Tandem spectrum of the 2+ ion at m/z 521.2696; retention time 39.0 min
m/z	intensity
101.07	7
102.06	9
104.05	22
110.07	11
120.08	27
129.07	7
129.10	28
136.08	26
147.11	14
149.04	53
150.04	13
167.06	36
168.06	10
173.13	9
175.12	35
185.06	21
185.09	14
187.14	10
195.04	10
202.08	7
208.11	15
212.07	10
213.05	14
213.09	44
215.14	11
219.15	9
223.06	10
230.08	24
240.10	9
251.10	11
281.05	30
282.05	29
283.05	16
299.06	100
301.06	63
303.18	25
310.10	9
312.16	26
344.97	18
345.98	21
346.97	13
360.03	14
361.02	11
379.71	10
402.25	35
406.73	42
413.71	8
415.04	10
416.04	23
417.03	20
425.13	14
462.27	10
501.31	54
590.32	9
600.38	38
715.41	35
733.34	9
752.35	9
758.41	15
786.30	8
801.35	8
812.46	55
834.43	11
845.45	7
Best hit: DNPDVVVGAR (0.99)
Modifications: none; Monoisotopic mass: 1040.5251 Da; Bond coverage: 7 of 9
Fragment annotation: 812.46 y8, 501.31 y5, 406.73 y8^2, 600.38 y6, 175.12 y1, 715.41 y7, 402.25 y4, 312.16 int. PDV, 303.18 y3, 230.08 b2, 425.13 b4-NH3, 213.05 b2-NH3, 212.07 b2-H2O, 310.10 b3-NH3, 202.08 a2

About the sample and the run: The peptides result from digestion with trypsin. The mass spectrometer used was Q Exactive HF, with HCD as the fragmentation method.